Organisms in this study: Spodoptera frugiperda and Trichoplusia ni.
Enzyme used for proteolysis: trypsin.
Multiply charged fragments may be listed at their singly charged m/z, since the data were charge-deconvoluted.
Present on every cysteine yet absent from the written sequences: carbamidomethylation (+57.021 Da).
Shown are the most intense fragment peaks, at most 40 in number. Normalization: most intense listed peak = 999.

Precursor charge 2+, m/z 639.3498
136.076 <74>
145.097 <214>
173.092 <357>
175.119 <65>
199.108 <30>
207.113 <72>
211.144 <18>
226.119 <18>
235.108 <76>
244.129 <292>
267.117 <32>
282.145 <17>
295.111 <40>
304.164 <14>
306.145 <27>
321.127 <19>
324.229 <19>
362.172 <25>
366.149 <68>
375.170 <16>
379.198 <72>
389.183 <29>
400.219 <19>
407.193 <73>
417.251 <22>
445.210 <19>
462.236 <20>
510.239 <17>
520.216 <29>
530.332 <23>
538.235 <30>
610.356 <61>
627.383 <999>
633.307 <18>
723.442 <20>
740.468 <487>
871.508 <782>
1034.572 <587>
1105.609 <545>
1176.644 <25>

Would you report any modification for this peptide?
No, there is none to report.

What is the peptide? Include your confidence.
TAAYMLPILER [99%]

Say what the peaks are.
m/z 175.12: y1 +R
m/z 304.16: y2 +E
m/z 417.25: y3 +L
m/z 530.33: y4 +I
m/z 627.38: y5 +P
m/z 740.47: y6 +L
m/z 871.51: y7 +M
m/z 1034.57: y8 +Y
m/z 1105.61: y9 +A
m/z 1176.64: y10 +A
m/z 173.09: b2 +TA
m/z 244.13: b3 +A
m/z 407.19: b4 +Y
m/z 538.24: b5 +M
m/z 400.22: y3-NH3
m/z 610.36: y5-NH3
m/z 723.44: y6-NH3
m/z 226.12: b3-H2O
m/z 389.18: b4-H2O
m/z 633.31: b6-H2O
m/z 145.10: a2
m/z 379.20: a4
m/z 510.24: a5
m/z 207.11: internal AY-CO
m/z 211.14: internal LP
m/z 235.11: internal AY
m/z 267.12: internal YM-CO
m/z 295.11: internal YM
m/z 306.15: internal AAY
m/z 324.23: internal LPI
m/z 366.15: internal AYM
m/z 136.08: immonium Y

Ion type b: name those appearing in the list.
b2, b3, b4 and b5.

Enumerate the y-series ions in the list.
y1, y2, y3, y4, y5, y6, y7, y8, y9 and y10.

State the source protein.
RNA helicase (LOC118277106, A0A9R0EQ90, Spodoptera frugiperda), residues 222 to 232; it is shared, with other genes numbering 3.

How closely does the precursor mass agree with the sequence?
The calculated value is m/z 639.3497, and the resulting error is +0.1 ppm.